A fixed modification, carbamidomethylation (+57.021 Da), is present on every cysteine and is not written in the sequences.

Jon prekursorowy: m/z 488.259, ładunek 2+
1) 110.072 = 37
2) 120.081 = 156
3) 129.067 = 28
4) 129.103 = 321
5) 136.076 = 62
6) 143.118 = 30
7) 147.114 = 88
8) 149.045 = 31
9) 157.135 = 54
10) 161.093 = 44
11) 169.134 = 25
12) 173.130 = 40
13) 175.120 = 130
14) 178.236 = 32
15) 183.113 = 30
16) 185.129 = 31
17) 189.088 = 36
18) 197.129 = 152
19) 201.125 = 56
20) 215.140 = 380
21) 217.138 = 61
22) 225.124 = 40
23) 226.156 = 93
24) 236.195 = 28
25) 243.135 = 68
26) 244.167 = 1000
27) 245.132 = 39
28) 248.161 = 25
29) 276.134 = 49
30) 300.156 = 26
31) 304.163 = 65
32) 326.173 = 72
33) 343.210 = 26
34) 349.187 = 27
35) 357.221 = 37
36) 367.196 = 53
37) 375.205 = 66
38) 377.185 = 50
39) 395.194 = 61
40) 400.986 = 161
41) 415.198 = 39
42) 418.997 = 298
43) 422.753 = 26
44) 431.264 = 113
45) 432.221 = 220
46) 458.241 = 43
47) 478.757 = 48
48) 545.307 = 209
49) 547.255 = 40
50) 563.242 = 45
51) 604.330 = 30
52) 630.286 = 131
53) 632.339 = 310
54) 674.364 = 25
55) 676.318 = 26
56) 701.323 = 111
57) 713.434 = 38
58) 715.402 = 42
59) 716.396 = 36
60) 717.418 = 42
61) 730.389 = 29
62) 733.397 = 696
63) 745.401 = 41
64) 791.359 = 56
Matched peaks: a2 (215.140), y5 (632.339), y3 (432.221), y4 (545.307), y1 (175.120), b3-H2O (326.173), b2 (243.135), y2 (304.163), y6^2 (367.196), b2-H2O (225.124), y3-NH3 (415.198)
Proposed sequence: EITSLQER
Assignment confidence: almost certain
Other contenders: none close
Modifications: none; Molecular formula: C40H70N12O16; Calculated mass: 974.5033 Da; Cleavages seen: 6 of 7; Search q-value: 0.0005; Protein match: Nucleoprotein TPR (Tpr, F6ZDS4); Location: 812-819; Neutral mass: 974.503 Da

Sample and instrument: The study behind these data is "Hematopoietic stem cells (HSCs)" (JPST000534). The sample originates from Mus musculus. The study separates dormant and active mouse hematopoietic stem cells using a G0 marker and examines how basal cytoplasmic calcium regulates dormancy. Proteomic runs of hematopoietic stem cells were acquired. Sample details: material: hematopoietic stem cells. enzyme=trypsin. The instrument in this experiment was Orbitrap Fusion Lumos.